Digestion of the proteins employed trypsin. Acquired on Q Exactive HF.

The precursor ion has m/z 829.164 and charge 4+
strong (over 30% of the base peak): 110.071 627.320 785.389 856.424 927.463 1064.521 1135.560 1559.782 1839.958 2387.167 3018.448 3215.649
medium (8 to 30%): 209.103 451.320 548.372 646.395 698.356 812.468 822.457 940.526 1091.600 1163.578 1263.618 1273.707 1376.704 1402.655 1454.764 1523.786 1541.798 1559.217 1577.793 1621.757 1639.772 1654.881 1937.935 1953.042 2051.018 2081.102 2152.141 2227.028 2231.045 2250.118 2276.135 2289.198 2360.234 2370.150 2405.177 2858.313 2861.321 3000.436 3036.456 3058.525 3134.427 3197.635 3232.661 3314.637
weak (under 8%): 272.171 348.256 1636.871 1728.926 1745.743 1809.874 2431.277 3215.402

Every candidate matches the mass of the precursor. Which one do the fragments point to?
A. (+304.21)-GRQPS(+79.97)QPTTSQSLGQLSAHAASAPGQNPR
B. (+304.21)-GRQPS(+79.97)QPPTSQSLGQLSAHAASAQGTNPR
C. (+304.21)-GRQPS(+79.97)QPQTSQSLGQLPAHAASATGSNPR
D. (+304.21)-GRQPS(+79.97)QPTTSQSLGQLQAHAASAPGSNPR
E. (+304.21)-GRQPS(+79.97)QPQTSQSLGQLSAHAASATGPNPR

Answer: D
The number of matched b and y ions is 10 for A, 4 for B, 6 for C, 18 for D and 6 for E.

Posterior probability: 0.95
Assignments: 2387.167: b19; 927.463: y10; 856.424: y9; 1064.521: y11; 110.071: Imm-H; 627.320: y6; 1839.958: b15-H3PO4; 785.389: y8; 1135.560: b7; 1541.798: b12-H3PO4; 940.526: b6-H3PO4; 1621.757: b12-H2O; 2152.141: b18-H3PO4; 812.468: b5-H3PO4; 2081.102: b17-H3PO4; 1937.935: b15; 1639.772: b12; 1263.618: y13; 1953.042: b16-H3PO4; 1654.881: b13-H3PO4; 1454.764: b11-H3PO4; 2051.018: b16; 698.356: y7; 209.103: int(AH); 2360.234: b20-H3PO4; 1376.704: y14; 2289.198: b19-H3PO4; 2250.118: b18; 2370.150: b19-NH3; 646.395: b3; 2276.135: y23; 2431.277: b21-H3PO4; 1809.874: b14; 272.171: y2